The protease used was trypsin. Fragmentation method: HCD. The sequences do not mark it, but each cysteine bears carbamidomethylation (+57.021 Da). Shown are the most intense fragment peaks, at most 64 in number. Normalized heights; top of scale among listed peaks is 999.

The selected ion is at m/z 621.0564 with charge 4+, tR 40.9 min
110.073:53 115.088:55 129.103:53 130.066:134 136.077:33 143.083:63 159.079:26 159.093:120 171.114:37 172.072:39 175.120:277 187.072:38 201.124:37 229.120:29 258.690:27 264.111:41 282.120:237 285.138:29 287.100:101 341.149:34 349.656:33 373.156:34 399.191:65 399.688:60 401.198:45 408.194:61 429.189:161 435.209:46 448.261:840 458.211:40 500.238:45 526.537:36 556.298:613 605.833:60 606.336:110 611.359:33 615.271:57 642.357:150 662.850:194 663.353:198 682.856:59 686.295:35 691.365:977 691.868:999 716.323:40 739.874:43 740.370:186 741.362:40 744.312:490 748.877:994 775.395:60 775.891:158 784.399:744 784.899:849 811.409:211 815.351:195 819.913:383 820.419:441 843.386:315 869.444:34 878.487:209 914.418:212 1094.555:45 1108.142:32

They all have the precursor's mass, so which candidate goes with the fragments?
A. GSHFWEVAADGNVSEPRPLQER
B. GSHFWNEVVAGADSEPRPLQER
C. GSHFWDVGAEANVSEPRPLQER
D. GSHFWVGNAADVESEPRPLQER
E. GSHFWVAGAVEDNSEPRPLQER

Result: A, GSHFWEVAADGNVSEPRPLQER.

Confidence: confident, 99%
Assigned peaks: y1+ 175.120; y5+ 642.357; y7++ 448.261; y9++ 556.298; y10++ 605.833; y11++ 662.850; y12++ 691.365; y13++ 748.877; y14++ 784.399; y15++ 819.913; y16++ 869.444; b3+ 282.120; b4+ 429.189; b5+ 615.271; b6+ 744.312; b7+ 843.386; b8+ 914.418; y7-NH3+ 878.487; y9-NH3+ 1094.555; y12-NH3++ 682.856; y13-H2O++ 739.874; y13-NH3++ 740.370; y14-H2O++ 775.395; y14-NH3++ 775.891; y15-NH3++ 811.409; b3-H2O+ 264.111; internal AA-CO 115.088; internal AA 143.083; internal VA 171.114; internal GN 172.072; internal AD 187.072; internal EV-CO 201.124; internal EV 229.120; internal HF 285.138; internal DGN 287.100; imm H 110.073; imm W 159.093; y11++ 13C 663.353; y12++ 13C 691.868; y14++ 13C 784.899; y15++ 13C 820.419